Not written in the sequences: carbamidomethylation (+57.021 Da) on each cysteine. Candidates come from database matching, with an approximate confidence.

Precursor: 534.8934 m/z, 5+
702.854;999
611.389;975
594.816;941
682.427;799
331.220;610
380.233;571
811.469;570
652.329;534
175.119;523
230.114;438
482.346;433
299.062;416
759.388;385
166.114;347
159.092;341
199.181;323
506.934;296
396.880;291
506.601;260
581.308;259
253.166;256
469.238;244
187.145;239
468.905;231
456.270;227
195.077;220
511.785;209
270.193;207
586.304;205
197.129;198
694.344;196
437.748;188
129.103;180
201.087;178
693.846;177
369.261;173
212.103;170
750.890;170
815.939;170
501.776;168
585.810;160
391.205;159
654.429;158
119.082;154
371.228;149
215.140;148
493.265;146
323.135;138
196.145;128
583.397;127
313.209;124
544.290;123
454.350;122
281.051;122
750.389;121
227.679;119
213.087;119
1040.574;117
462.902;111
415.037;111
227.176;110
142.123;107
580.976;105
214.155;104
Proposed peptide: LRVLEAETQILTDWQDKKGDRR [0.99]
PTMs: none
Theoretical neutral mass: 2669.4249 Da
Precursor error: +2.1 ppm
Order not shown by the fragments: L1-R2, T8-Q9, K17-D20
Identified fragments:
159.092: imm W
166.114: y2(2+)
175.119: y1
187.145: internal LT-CO
197.129: internal LT-H2O
199.181: internal IL-CO
201.087: internal EA
212.103: internal TQ-H2O
215.140: internal LT
227.176: internal IL
230.114: internal TQ
253.166: b2-NH3
270.193: b2
313.209: y2-H2O
331.220: y2
369.261: b3
371.228: y6-H2O(2+)
380.233: y6(2+)
396.880: y9(3+)
437.748: y7(2+)
454.350: a4
468.905: y11(3+)
469.238: y11(3+) isotope
482.346: b4
493.265: y8-NH3(2+)
501.776: y8(2+)
506.601: y12(3+)
506.934: y12(3+) isotope
511.785: b9-H2O(2+)
544.290: y13(3+)
583.397: a5
585.810: y9-H2O(2+)
586.304: y9-NH3(2+)
594.816: y9(2+)
611.389: b5
652.329: y10(2+)
654.429: a6
682.427: b6
693.846: y11-H2O(2+)
694.344: y11-NH3(2+)
702.854: y11(2+)
750.389: y12-H2O(2+)
750.890: y12-H2O(2+) isotope
759.388: y12(2+)
811.469: b7
815.939: y13(2+)
1040.574: b9

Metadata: The analysed material came from Homo sapiens. The sample was digested using trypsin. Dissociation method: HCD.